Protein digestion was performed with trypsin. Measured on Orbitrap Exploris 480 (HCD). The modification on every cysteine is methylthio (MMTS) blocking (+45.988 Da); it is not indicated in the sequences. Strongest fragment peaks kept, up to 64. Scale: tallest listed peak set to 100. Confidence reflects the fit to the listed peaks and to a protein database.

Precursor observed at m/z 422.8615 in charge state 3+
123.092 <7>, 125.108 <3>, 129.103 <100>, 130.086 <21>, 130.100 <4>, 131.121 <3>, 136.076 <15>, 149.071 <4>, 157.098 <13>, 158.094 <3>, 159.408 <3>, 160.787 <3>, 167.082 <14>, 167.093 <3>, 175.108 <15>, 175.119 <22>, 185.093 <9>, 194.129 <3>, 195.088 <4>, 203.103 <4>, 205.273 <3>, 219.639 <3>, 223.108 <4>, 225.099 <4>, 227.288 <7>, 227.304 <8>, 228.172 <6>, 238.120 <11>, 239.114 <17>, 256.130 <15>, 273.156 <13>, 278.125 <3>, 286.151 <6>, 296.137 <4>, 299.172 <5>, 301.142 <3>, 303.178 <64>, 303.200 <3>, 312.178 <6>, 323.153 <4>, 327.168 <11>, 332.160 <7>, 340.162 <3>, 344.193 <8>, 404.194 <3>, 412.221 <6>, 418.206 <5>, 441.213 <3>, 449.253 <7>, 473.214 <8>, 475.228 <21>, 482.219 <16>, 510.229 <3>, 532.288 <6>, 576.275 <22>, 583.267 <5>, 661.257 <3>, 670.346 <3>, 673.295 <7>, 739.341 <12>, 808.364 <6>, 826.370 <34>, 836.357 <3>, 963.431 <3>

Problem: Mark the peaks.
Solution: 175.12: y1; 303.18: y2; 418.21: y3; 475.23: y4; 238.12: y4^2+; 576.28: y5; 739.34: y6; 826.37: y7; 963.43: y8; 482.22: y8^2+; 583.27: y10^2+; 203.10: b2; 441.21: b4; 158.09: y1-NH3; 286.15: y2-NH3; 808.36: y7-H2O; 473.21: y8-H2O^2+; 185.09: b2-H2O; 510.23: b5-H2O; 673.30: b6-H2O; 175.11: a2; 225.10: int(HS); 239.11: int(TH); 340.16: int(TTH); 136.08: immonium Y

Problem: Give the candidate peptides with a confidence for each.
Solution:
  TTTHSYTGDQR 99%

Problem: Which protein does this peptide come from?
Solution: Glyceraldehyde-3-phosphate dehydrogenase GAPA1, chloroplastic (GAPA1, P25856), residues 237 to 247; number of other genes with the same peptide: 7.

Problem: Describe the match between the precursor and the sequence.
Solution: Using the theoretical m/z of 422.8618, one obtains an error of -0.8 ppm.

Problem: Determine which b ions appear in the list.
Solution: b2 and b4.